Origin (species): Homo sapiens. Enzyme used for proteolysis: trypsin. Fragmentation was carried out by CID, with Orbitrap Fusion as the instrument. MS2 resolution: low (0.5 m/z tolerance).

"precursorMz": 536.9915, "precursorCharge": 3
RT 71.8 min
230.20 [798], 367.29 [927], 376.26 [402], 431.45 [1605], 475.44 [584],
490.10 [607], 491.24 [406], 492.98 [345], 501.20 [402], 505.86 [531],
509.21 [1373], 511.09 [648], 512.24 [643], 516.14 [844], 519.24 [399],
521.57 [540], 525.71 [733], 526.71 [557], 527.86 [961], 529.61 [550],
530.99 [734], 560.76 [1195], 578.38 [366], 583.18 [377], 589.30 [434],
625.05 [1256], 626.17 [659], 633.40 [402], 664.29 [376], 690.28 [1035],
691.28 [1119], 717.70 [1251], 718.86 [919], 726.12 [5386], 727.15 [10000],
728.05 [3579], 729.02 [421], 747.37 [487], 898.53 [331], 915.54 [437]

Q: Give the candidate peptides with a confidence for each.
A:
* [TMT6plex]-MEVASEK[TMT6plex]K[TMT6plex] - 0.99

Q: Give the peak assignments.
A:
ion	m/z
y1 +K[TMT6plex]	376.26
y2 2+ +K[TMT6plex]	367.29
y4 2+ +SE	475.44
y5 2+ +A	511.09
y6 2+ +V	560.76
y7 2+ +E	625.05
b2 +[TMT6plex]-ME	490.10
b3 +V	589.30
b5 +AS	747.37